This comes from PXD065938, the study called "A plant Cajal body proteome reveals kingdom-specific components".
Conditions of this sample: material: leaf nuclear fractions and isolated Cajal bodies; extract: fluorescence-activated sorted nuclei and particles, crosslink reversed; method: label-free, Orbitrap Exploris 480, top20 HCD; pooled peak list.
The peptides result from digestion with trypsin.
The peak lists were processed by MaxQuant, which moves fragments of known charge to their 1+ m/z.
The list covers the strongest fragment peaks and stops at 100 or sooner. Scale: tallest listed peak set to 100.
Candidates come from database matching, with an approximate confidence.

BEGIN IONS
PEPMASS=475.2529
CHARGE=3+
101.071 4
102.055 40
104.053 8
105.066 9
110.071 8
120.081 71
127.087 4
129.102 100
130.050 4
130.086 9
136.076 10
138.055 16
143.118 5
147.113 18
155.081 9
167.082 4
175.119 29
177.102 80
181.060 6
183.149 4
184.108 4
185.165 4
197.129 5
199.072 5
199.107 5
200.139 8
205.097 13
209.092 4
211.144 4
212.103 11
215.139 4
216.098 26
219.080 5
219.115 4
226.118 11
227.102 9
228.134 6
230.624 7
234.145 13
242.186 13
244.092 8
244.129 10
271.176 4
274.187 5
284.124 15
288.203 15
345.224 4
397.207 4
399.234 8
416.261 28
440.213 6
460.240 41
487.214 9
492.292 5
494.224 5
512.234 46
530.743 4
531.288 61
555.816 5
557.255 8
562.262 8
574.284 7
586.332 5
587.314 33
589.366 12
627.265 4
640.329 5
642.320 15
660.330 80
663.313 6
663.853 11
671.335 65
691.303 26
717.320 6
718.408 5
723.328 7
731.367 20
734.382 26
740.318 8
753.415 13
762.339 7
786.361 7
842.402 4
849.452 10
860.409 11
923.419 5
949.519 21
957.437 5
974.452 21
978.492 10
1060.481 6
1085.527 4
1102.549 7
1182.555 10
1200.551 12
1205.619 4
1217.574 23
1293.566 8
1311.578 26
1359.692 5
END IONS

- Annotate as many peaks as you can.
  147.113 y1 +K; 234.145 y2 +S; 460.240 y4 +PE; 230.624 y4^2; 574.284 y5 +N; 671.335 y6 +P; 786.361 y7 +D; 1182.555 y11; 242.186 b2 +LK; 753.415 b7; 531.288 b10^2 +PNP; 129.102 y1-H2O; 130.086 y1-NH3; 557.255 y5-NH3; 102.055 imm. E

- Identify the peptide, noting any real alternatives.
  {"LKPGEIDPNPESK": 0.99}

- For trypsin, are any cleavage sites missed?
  Zero missed sites.

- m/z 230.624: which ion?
  The peak at m/z 230.624 belongs to y4^2, i.e. the last 4 residues (PESK), charge 2+.

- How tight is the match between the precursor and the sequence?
  Against the calculated m/z of 475.2524, the error is +1.0 ppm.

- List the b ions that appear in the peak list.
  b2, b7 and b10.